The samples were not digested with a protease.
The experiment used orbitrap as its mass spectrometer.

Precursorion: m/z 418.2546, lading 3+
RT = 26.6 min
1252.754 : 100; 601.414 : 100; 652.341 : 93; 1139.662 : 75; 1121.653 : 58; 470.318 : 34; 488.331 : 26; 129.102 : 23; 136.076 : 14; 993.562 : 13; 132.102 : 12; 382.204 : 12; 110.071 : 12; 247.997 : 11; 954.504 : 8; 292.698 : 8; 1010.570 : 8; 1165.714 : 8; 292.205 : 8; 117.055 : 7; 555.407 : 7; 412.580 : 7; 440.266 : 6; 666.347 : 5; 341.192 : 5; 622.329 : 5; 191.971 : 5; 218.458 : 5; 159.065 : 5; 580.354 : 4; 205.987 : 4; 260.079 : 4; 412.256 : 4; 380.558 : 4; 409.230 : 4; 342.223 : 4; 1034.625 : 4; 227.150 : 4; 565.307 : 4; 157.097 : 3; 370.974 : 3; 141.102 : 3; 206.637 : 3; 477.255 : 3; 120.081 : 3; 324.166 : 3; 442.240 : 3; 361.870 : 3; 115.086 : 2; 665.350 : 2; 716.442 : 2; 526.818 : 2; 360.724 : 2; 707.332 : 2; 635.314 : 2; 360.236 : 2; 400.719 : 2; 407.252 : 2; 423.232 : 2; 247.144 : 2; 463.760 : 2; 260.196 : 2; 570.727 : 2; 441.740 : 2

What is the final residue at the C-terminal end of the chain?
L/I (leucine or isoleucine).

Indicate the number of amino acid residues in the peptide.
11 residues.

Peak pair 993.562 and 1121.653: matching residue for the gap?
Delta = 128.091; match: lysine (K) (residue mass 128.095).

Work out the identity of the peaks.
132.102 (y1); 157.097 (a2); 260.196 (y2); 292.698 (y5-NH3^2); 324.166 (b3-NH3); 341.192 (b3); 342.223 (internal GRK); 407.252 (y7^2); 412.256 (prec-H2O^3); 412.580 (prec-NH3^3); 423.232 (b4-NH3); 440.266 (b4); 470.318 (internal GRKK); 565.307 (internal PRVPD); 601.414 (y5); 622.329 (internal PRVPDG); 635.314 (b6-NH3); 652.341 (b6); 716.442 (y6); 993.562 (b9); 1121.653 (b10); 1165.714 (y10); 1252.754 (prec)

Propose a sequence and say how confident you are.
SPRVPDGRKKL
Probability: 99%

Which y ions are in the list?
y1, y2, y5, y6, y7 and y10.

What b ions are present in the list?
b3, b4, b6, b9 and b10.

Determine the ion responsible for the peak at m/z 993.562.
The signal at m/z 993.562 corresponds to b9, namely the first 9 residues (SPRVPDGRK), charge 1+.